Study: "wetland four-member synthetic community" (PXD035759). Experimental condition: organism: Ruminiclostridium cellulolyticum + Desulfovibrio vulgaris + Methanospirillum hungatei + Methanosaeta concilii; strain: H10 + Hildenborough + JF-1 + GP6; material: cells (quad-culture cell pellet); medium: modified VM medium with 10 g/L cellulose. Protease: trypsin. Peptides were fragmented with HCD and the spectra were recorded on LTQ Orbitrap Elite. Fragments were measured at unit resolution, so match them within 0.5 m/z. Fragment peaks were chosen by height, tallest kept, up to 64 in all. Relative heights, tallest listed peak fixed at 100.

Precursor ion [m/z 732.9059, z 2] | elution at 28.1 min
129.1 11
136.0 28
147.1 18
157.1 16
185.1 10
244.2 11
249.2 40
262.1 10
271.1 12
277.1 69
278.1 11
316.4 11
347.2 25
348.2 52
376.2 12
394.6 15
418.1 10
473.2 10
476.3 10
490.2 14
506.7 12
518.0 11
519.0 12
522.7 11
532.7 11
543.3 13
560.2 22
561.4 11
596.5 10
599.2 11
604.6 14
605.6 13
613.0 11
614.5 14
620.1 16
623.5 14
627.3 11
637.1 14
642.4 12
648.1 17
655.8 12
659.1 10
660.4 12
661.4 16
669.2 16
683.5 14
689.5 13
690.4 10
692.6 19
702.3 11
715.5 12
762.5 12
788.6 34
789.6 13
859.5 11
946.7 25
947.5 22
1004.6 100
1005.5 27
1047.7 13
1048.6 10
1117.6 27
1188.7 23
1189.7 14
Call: IYAIGGQTTGAATLK
Confidence: 0.99
Theoretical neutral mass: 1463.7984 Da
Mass error: -0.8 ppm
Backbone bonds with an ion: 7 of 14
Protein's organism: Ruminiclostridium cellulolyticum
Neutral mass: 1463.797 Da
Residues whose order the peaks leave open: I1-Y2, G6-Q7, T9-L14
Labelled peaks:
ion	m/z
y1+	147.1
y7+	661.4
y8+	762.5
y10+	947.5
y11+	1004.6
y12+	1117.6
y13+	1188.7
b2+	277.1
b3+	348.2
y1-H2O+	129.1
y6-NH3+	543.3
a2+	249.2
a5+	490.2
imm. Y	136.0
y11+ iso1	1005.5
y13+ iso1	1189.7